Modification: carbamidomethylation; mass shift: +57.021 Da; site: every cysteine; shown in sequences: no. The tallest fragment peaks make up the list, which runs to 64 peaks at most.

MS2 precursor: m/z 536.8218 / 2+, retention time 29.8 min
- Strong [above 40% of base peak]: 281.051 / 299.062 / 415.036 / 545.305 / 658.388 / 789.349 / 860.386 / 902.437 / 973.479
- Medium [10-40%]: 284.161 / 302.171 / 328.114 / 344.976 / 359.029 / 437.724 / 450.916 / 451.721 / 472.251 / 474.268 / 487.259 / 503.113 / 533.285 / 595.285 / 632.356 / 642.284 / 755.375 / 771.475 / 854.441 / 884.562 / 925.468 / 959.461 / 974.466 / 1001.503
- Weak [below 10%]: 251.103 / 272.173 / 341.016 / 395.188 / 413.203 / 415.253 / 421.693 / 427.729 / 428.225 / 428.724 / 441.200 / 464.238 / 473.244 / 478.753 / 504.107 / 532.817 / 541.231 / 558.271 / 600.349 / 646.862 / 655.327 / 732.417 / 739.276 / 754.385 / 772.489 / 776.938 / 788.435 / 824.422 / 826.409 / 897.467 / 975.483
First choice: STLLLAALDR (prob. 0.99)
PTMs: none | Chemical formula: C47H85N13O15 | Precursor mass error: +0.2 ppm | Explained intensity: 20% | Backbone bonds with an ion: 5 of 9
Ions assigned:
ion	m/z
y6	658.39
y5	545.31
y7	771.48
b3-H2O	284.16
y4	474.27
b3	302.17
y8	884.56
b4	415.25

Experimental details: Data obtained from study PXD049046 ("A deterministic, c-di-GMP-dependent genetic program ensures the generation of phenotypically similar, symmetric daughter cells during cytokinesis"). Origin (species): Myxococcus xanthus. The sample: material: cells; treatment: biotin 100 µM and cephalexin 35 µg/ml; time: 4 h; medium: 1% CTT liquid medium; extract: streptavidin enrichment of biotinylated proteins, on-bead tryptic digest. Digestion was done with trypsin. How were the spectra acquired? On Orbitrap Exploris 480, using HCD.